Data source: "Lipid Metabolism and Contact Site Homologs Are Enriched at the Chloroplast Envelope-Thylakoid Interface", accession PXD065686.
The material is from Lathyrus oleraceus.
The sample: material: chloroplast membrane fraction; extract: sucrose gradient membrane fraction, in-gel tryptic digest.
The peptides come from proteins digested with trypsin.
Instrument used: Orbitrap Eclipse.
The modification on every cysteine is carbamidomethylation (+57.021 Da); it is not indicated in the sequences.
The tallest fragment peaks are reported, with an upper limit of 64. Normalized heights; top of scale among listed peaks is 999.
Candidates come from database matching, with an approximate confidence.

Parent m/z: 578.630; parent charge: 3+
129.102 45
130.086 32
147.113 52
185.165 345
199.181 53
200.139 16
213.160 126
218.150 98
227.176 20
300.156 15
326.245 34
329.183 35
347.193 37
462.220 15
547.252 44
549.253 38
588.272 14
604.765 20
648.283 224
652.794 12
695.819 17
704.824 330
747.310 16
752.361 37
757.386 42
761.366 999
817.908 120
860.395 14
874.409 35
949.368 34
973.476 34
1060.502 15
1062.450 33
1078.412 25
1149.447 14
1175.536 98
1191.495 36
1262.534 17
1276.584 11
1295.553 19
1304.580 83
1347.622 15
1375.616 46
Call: VILLSDRCEVSDEAK (99%)
Calculated monoisotopic mass: 1732.8666 Da | Matched intensity: 83% | Protein's organism: Pisum sativum | Measured neutral mass: 1732.868 Da
Peaks accounted for:
* 129.102 = y1-H2O
* 130.086 = y1-NH3
* 147.113 = y1
* 185.165 = a2
* 199.181 = IL-CO internal
* 200.139 = y2-H2O
* 213.160 = b2
* 218.150 = y2
* 227.176 = IL internal
* 326.245 = b3
* 329.183 = y3-H2O
* 347.193 = y3
* 462.220 = y4
* 547.252 = y9^2
* 549.253 = y5
* 604.765 = y10^2
* 648.283 = y11^2
* 695.819 = y12-H2O^2
* 704.824 = y12^2
* 752.361 = y13-H2O^2
* 761.366 = y13^2
* 817.908 = y14^2
* 1191.495 = y10-NH3
* 1295.553 = y11